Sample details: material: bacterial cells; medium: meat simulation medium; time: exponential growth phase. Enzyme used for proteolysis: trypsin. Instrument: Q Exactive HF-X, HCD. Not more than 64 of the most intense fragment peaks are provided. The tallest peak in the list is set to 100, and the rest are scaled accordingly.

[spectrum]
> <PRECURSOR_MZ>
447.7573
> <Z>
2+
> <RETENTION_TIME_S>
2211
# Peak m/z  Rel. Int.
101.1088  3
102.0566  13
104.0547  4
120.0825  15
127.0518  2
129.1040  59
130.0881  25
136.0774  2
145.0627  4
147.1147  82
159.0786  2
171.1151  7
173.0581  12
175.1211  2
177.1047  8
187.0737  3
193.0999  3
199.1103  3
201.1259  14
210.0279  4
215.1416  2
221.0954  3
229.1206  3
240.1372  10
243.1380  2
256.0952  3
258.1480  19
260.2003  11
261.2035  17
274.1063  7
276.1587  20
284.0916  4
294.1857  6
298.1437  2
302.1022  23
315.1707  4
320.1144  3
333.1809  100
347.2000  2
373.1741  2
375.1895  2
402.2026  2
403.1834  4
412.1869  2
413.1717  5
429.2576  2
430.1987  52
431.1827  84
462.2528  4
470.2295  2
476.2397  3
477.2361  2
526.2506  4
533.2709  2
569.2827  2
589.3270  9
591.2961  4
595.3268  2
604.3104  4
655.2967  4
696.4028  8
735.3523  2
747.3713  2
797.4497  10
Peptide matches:
1. PTSTTIFK: 0.95
PTMs: none; Chemical formula: C41H67N9O13; Explained intensity: 33%; Backbone bonds with an ion: 4 of 7; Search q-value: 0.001; Protein match: Aldehyde-alcohol dehydrogenase (adhE, A0AB35G039); Residues: 137-144; Taxon: Leuconostoc gelidum; Order not shown by the fragments: S3-I6
Peak labels: 147.11 [y1 +K], 294.19 [y2 +F], 696.40 [y6], 797.45 [y7 +T], 199.11 [b2 +PT], 129.10 [y1-18], 130.09 [y1-17], 470.23 [b5-18], 171.12 [a2], 258.15 [a3], 101.11 [immonium K], 120.08 [immonium F]